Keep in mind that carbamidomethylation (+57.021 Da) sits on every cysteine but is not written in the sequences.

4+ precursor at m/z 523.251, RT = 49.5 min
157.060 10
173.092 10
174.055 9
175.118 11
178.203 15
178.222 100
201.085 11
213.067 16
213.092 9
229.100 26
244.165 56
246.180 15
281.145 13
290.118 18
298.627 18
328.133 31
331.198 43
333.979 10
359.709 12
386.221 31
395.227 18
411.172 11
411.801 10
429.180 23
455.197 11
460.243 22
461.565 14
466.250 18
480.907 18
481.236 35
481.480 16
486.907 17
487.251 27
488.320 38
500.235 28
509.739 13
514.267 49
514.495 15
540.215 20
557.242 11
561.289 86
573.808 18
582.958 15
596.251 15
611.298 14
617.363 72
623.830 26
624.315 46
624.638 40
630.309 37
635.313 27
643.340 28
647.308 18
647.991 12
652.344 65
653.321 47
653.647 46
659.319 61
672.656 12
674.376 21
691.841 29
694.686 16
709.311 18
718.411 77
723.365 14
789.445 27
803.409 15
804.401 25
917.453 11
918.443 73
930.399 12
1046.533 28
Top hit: GGSGSHNW[Trp->Kynurenin]GTVKDELTESPK
How sure: 85%
Molecular formula: C87H136N26O34; Bond coverage: 14 of 19; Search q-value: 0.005; Protein's organism: Homo sapiens; Order not fixed by the main ion series: S5-H6, N7-W8, T10-V11, P19-K20
Peak identities: 561.289 (y_5) | 918.443 (y_8) | 652.344 (y_12^2) | 659.319 (y_18^3) | 244.165 (y_2) | 331.198 (y_3) | 630.309 (y_17^3) | 1046.533 (y_9) | 643.340 (y_12-H2O^2) | 623.830 (y_11^2) | 804.401 (y_14^2) | 460.243 (y_4) | 674.376 (y_6) | 290.118 (b_7-H2O^2) | 803.409 (y_7) | 611.298 (y_16^3) | 281.145 (y_5^2)

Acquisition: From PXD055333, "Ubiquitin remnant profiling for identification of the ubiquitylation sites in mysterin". Species of origin: Homo sapiens. Recorded for this sample: strain: HEK293T; material: cells; extract: K-ε-GG ubiquitin remnant peptide enrichment. Digestion enzyme: trypsin. MS instrument: Orbitrap Fusion Lumos | fragmentation: HCD.